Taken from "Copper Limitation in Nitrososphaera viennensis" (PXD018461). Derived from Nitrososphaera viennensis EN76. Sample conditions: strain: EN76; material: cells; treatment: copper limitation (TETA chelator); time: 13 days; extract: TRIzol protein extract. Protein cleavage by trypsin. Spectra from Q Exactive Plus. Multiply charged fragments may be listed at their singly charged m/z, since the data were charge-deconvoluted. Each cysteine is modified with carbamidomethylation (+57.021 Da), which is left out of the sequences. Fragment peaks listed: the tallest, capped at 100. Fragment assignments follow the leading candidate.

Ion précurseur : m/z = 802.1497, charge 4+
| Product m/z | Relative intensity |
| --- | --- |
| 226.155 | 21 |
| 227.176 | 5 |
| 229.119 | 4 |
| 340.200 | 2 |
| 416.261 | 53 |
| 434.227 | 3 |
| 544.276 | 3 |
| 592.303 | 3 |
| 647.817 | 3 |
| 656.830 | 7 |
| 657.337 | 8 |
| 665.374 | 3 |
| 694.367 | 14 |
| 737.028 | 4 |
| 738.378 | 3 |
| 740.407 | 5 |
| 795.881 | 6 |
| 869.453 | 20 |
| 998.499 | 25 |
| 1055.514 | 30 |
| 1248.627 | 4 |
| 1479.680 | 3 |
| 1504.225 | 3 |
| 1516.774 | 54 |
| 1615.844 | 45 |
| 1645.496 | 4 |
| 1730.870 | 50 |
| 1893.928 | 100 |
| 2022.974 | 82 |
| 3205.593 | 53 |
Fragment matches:
1893.93: y17
2022.97: y18
1516.77: y14
3205.59: parent
416.26: y4
1730.87: y16
1615.84: y15
1055.51: b11
998.50: b10
226.16: internal PK
869.45: b9
694.37: y13++
657.34: b13++ 13C
656.83: b13++
795.88: b15++
740.41: b8
229.12: internal VE
592.30: b12++
647.82: b13-H2O++
340.20: internal GGPK
Possible peptides:
#1 GFGGPKPVEEGKEYDVEVTEVSRQGDGIAR (good)
Molecular formula: C138H217N39O49 | Calculated mass: 3204.5687 Da | Precursor error: +0.3 ppm | Share of listed intensity explained: 94% | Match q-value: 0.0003 | Protein: Deoxyribonuclease/rho motif-related TRAM domain containing protein (NVIE_009570, A0A060HET4) | Location: 17-46 | Protein's organism: Nitrososphaera viennensis | Precursor neutral mass: 3204.570 Da | Residues the ladder does not order: G1-V8, V18-D26, G27-R30